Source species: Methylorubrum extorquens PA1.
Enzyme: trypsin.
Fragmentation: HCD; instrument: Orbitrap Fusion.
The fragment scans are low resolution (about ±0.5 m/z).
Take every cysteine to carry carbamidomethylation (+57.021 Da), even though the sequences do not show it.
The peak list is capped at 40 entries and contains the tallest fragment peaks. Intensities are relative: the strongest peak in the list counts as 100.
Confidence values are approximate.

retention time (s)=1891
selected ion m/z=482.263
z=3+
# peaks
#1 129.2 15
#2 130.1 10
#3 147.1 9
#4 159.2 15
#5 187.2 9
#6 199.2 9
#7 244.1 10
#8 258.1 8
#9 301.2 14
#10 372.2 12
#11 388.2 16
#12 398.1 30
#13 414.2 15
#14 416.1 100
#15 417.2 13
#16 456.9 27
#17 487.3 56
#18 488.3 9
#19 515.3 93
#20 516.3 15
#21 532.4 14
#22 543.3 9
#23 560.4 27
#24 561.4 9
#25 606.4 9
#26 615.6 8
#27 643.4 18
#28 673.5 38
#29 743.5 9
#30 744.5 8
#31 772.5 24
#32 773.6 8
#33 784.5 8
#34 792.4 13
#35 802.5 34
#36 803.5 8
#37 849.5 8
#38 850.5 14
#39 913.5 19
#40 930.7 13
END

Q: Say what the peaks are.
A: 147.1 [y1], 560.4 [y5], 673.5 [y6], 802.5 [y7], 930.7 [y8], 416.1 [b4], 258.1 [b5^2+], 643.4 [b6], 772.5 [b7], 543.3 [y5-NH3], 913.5 [y8-NH3], 456.9 [y8-H2O^2+], 301.2 [a3], 615.6 [a6], 129.2 [a1 or y1-H2O], 515.3 [b5 or y9^2+], 417.2 [b4 13C], 561.4 [y5 13C], 773.6 [b7 13C], 803.5 [y7 13C]

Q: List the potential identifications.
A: RATSVQEINDAIK
ID confidence: firm, 99%
Next best: -